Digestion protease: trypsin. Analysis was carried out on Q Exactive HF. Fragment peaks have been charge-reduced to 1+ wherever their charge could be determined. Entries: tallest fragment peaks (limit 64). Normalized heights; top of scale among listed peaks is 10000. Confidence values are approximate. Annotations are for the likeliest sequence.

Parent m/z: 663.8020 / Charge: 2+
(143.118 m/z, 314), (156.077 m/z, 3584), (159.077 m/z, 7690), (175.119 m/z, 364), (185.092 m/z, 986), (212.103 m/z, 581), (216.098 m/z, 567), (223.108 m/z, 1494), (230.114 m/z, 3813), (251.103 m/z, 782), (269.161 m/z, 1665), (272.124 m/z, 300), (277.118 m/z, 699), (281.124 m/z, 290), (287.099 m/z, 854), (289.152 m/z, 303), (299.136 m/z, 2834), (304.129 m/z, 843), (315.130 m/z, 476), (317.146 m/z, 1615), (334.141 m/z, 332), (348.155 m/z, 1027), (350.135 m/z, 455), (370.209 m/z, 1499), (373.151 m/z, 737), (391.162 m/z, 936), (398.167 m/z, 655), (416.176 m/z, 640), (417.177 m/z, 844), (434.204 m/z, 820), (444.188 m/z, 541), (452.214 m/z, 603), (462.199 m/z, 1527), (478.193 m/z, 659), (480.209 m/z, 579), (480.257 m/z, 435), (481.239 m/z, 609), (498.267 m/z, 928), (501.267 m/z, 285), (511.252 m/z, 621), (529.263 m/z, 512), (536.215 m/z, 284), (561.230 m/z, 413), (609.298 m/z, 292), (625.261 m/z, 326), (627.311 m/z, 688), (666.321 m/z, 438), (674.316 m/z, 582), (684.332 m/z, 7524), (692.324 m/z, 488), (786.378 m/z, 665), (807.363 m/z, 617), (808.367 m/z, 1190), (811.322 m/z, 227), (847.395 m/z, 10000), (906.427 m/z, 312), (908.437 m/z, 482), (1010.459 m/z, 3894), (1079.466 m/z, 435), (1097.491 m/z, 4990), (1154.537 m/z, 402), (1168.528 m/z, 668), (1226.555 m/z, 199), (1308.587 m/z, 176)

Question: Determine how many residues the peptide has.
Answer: A total of 12 residues.

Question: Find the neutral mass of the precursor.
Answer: 1325.589 Da, calculated as (m/z − 1.00728) × 2.

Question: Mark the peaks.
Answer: 156.077: y1 | 269.161: y2 | 370.209: y3 | 498.267: y4 | 627.311: y5 | 684.332: y6 | 847.395: y7 | 1010.459: y8 | 1097.491: y9 | 1168.528: y10 | 159.077: b2 | 230.114: b3 | 317.146: b4 | 480.209: b5 | 480.257: y4-H2O | 481.239: y4-NH3 | 609.298: y5-H2O | 666.321: y6-H2O | 212.103: b3-H2O | 299.136: b4-H2O | 462.199: b5-H2O | 625.261: b6-H2O | 811.322: b8-H2O | 289.152: a4 | 452.214: a5 | 216.098: int(GAS) | 223.108: int(SY-CO) | 251.103: int(SY) | 315.130: int(GEQ) | 350.135: int(YGE) | 416.176: int(GEQT) | 478.193: int(YGEQ)

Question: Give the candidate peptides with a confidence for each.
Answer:
- TGASYYGEQTLH (almost certain, 99%)